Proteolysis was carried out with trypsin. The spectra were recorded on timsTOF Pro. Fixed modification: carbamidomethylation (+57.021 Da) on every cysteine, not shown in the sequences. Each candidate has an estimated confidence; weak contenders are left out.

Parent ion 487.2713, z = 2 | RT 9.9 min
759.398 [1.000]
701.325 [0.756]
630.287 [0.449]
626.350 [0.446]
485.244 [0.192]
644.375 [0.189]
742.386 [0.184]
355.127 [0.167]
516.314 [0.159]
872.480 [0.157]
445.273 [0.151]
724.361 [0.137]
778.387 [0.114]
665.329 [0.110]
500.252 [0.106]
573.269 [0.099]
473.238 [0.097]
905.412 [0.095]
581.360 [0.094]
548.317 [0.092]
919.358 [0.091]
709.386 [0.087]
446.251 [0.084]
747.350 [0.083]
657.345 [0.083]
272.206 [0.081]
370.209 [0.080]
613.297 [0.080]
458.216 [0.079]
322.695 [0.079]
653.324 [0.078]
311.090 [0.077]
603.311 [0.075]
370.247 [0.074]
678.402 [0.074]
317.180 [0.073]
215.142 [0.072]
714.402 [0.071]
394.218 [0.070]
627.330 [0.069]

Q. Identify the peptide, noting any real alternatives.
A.
1) TLDQAGQLK, probability 99%

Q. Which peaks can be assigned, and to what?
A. y7 (759.398), y6 (644.375), y7-NH3 (742.386), y5 (516.314), y8 (872.480), y4 (445.273), internal-AGQL (370.209), b4 (458.216), y6^2+ (322.695), y3-H2O (370.247), b2 (215.142)

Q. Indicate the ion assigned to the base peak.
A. Assignment for m/z 759.398: y7, i.e. the last 7 residues (DQAGQLK), charge 1+.

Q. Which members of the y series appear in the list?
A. y4, y5, y6, y7 and y8.

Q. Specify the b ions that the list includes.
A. b2 and b4.